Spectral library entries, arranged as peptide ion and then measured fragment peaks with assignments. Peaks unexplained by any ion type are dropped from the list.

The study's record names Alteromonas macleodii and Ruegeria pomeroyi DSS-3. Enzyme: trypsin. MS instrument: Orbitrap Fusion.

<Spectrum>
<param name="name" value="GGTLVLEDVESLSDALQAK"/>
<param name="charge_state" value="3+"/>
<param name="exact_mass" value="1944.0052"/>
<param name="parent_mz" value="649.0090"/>
<peaks>
<Peak moz="159.076" RelativeIntensity="4.4" label="GT internal"/>
<Peak moz="185.165" RelativeIntensity="13.2" label="LV-CO internal"/>
<Peak moz="187.071" RelativeIntensity="3.6" label="DA internal"/>
<Peak moz="187.107" RelativeIntensity="10.7" label="DV-CO internal"/>
<Peak moz="187.144" RelativeIntensity="4.4" label="TL-CO internal"/>
<Peak moz="188.101" RelativeIntensity="3.4" label="a3"/>
<Peak moz="198.087" RelativeIntensity="16.4" label="b3-H2O"/>
<Peak moz="199.072" RelativeIntensity="6.8" label="ES-H2O internal"/>
<Peak moz="200.102" RelativeIntensity="3.0" label="QA internal"/>
<Peak moz="201.123" RelativeIntensity="11.1" label="y2-NH3"/>
<Peak moz="203.066" RelativeIntensity="6.9" label="SD internal"/>
<Peak moz="213.159" RelativeIntensity="13.1" label="LV internal"/>
<Peak moz="215.102" RelativeIntensity="6.2" label="DV internal"/>
<Peak moz="215.139" RelativeIntensity="11.8" label="TL internal"/>
<Peak moz="216.098" RelativeIntensity="25.6" label="b3"/>
<Peak moz="217.081" RelativeIntensity="4.6" label="ES internal"/>
<Peak moz="218.150" RelativeIntensity="19.0" label="y2"/>
<Peak moz="227.066" RelativeIntensity="3.3" label="ED-H2O internal"/>
<Peak moz="229.118" RelativeIntensity="5.9" label="VE internal"/>
<Peak moz="242.150" RelativeIntensity="10.4" label="LQ internal"/>
<Peak moz="243.133" RelativeIntensity="10.2" label="LE internal"/>
<Peak moz="245.076" RelativeIntensity="10.3" label="ED internal"/>
<Peak moz="274.103" RelativeIntensity="18.6" label="SDA internal"/>
<Peak moz="298.139" RelativeIntensity="8.2" label="VES-H2O internal"/>
<Peak moz="300.154" RelativeIntensity="4.8" label="DAL internal"/>
<Peak moz="301.186" RelativeIntensity="13.7" label="a4"/>
<Peak moz="311.171" RelativeIntensity="25.9" label="b4-H2O"/>
<Peak moz="313.187" RelativeIntensity="6.4" label="ALQ internal"/>
<Peak moz="316.149" RelativeIntensity="4.0" label="VES internal"/>
<Peak moz="326.134" RelativeIntensity="5.7" label="EDV-H2O internal"/>
<Peak moz="328.197" RelativeIntensity="12.9" label="y3-H2O"/>
<Peak moz="329.181" RelativeIntensity="40.2" label="b4"/>
<Peak moz="344.145" RelativeIntensity="8.9" label="EDV internal"/>
<Peak moz="346.208" RelativeIntensity="22.7" label="y3"/>
<Peak moz="358.160" RelativeIntensity="22.5" label="LED internal"/>
<Peak moz="387.186" RelativeIntensity="10.6" label="LSDA internal"/>
<Peak moz="400.255" RelativeIntensity="12.1" label="a5"/>
<Peak moz="410.239" RelativeIntensity="18.7" label="b5-H2O"/>
<Peak moz="428.253" RelativeIntensity="16.6" label="b5"/>
<Peak moz="429.236" RelativeIntensity="7.9" label="VESL internal"/>
<Peak moz="457.229" RelativeIntensity="11.5" label="VLED internal"/>
<Peak moz="459.292" RelativeIntensity="20.2" label="y4"/>
<Peak moz="473.189" RelativeIntensity="4.5" label="EDVE internal"/>
<Peak moz="513.336" RelativeIntensity="2.8" label="a6"/>
<Peak moz="523.323" RelativeIntensity="8.8" label="b6-H2O"/>
<Peak moz="530.329" RelativeIntensity="32.8" label="y5"/>
<Peak moz="541.335" RelativeIntensity="6.1" label="b6"/>
<Peak moz="645.356" RelativeIntensity="36.2" label="y6"/>
<Peak moz="652.366" RelativeIntensity="6.4" label="b7-H2O"/>
<Peak moz="670.381" RelativeIntensity="3.6" label="b7"/>
<Peak moz="714.379" RelativeIntensity="3.9" label="y7-H2O"/>
<Peak moz="715.368" RelativeIntensity="3.9" label="y7-NH3"/>
<Peak moz="732.387" RelativeIntensity="100.0" label="y7"/>
<Peak moz="767.391" RelativeIntensity="10.2" label="b8-H2O"/>
<Peak moz="785.404" RelativeIntensity="5.5" label="b8"/>
<Peak moz="845.472" RelativeIntensity="17.3" label="y8"/>
<Peak moz="866.460" RelativeIntensity="8.9" label="b9-H2O"/>
<Peak moz="884.472" RelativeIntensity="5.4" label="b9"/>
<Peak moz="914.491" RelativeIntensity="5.6" label="y9-H2O"/>
<Peak moz="932.504" RelativeIntensity="33.7" label="y9"/>
<Peak moz="995.509" RelativeIntensity="3.0" label="b10-H2O"/>
<Peak moz="1043.536" RelativeIntensity="8.6" label="y10-H2O"/>
<Peak moz="1061.545" RelativeIntensity="18.4" label="y10"/>
<Peak moz="1082.534" RelativeIntensity="5.6" label="b11-H2O"/>
<Peak moz="1100.552" RelativeIntensity="3.0" label="b11"/>
<Peak moz="1160.613" RelativeIntensity="3.6" label="y11"/>
<Peak moz="1275.641" RelativeIntensity="5.1" label="y12"/>
<Peak moz="1404.691" RelativeIntensity="2.9" label="y13"/>
</peaks>
</Spectrum>
P(correct): 99%

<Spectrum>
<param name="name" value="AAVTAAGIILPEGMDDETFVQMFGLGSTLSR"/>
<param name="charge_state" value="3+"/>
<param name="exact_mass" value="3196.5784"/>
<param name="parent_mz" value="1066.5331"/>
<peaks>
<Peak moz="158.092" RelativeIntensity="3.2" label="y1-NH3"/>
<Peak moz="171.112" RelativeIntensity="4.2" label="AV internal"/>
<Peak moz="175.119" RelativeIntensity="29.5" label="y1"/>
<Peak moz="199.107" RelativeIntensity="5.6" label="PE-CO internal"/>
<Peak moz="201.123" RelativeIntensity="4.0" label="VT internal"/>
<Peak moz="226.120" RelativeIntensity="3.6" label="TAA-H2O internal"/>
<Peak moz="227.102" RelativeIntensity="15.4" label="PE internal"/>
<Peak moz="227.175" RelativeIntensity="4.5" label="II internal"/>
<Peak moz="228.133" RelativeIntensity="5.3" label="VQ internal"/>
<Peak moz="242.150" RelativeIntensity="13.2" label="b3"/>
<Peak moz="244.128" RelativeIntensity="7.0" label="TAA internal"/>
<Peak moz="245.125" RelativeIntensity="5.9" label="y2-NH3"/>
<Peak moz="262.150" RelativeIntensity="22.2" label="y2"/>
<Peak moz="284.124" RelativeIntensity="7.3" label="PEG internal"/>
<Peak moz="284.197" RelativeIntensity="4.4" label="GII internal"/>
<Peak moz="301.151" RelativeIntensity="6.1" label="TAAG internal"/>
<Peak moz="313.185" RelativeIntensity="7.7" label="AAGI internal"/>
<Peak moz="315.166" RelativeIntensity="13.1" label="GLGS internal"/>
<Peak moz="325.187" RelativeIntensity="6.8" label="b4-H2O"/>
<Peak moz="343.197" RelativeIntensity="6.3" label="b4"/>
<Peak moz="375.234" RelativeIntensity="18.9" label="y3"/>
<Peak moz="386.242" RelativeIntensity="4.9" label="a5"/>
<Peak moz="396.224" RelativeIntensity="19.6" label="b5-H2O"/>
<Peak moz="414.233" RelativeIntensity="16.2" label="b5"/>
<Peak moz="467.261" RelativeIntensity="13.9" label="b6-H2O"/>
<Peak moz="476.283" RelativeIntensity="18.9" label="y4"/>
<Peak moz="485.273" RelativeIntensity="15.8" label="b6"/>
<Peak moz="514.298" RelativeIntensity="5.4" label="a7"/>
<Peak moz="524.282" RelativeIntensity="7.8" label="b7-H2O"/>
<Peak moz="530.191" RelativeIntensity="20.1" label="PEGMD internal"/>
<Peak moz="542.295" RelativeIntensity="30.8" label="b7"/>
<Peak moz="563.315" RelativeIntensity="35.5" label="y5"/>
<Peak moz="620.335" RelativeIntensity="100.0" label="y6"/>
<Peak moz="627.386" RelativeIntensity="13.7" label="a8"/>
<Peak moz="637.364" RelativeIntensity="22.3" label="b8-H2O"/>
<Peak moz="645.217" RelativeIntensity="19.1" label="PEGMDD internal"/>
<Peak moz="655.374" RelativeIntensity="62.7" label="b8"/>
<Peak moz="733.420" RelativeIntensity="24.1" label="y7"/>
<Peak moz="750.451" RelativeIntensity="8.0" label="b9-H2O"/>
<Peak moz="768.461" RelativeIntensity="33.9" label="b9"/>
<Peak moz="790.441" RelativeIntensity="92.2" label="y8"/>
<Peak moz="863.536" RelativeIntensity="7.5" label="b10-H2O"/>
<Peak moz="881.542" RelativeIntensity="21.2" label="b10"/>
<Peak moz="937.502" RelativeIntensity="64.1" label="y9"/>
<Peak moz="1068.552" RelativeIntensity="45.7" label="y10"/>
<Peak moz="1196.606" RelativeIntensity="77.2" label="y11"/>
<Peak moz="1295.665" RelativeIntensity="32.9" label="y12"/>
<Peak moz="1442.735" RelativeIntensity="28.1" label="y13"/>
<Peak moz="1543.800" RelativeIntensity="13.8" label="y14"/>
<Peak moz="1544.793" RelativeIntensity="16.7" label="y14 iso1"/>
</peaks>
</Spectrum>
P(correct): 99%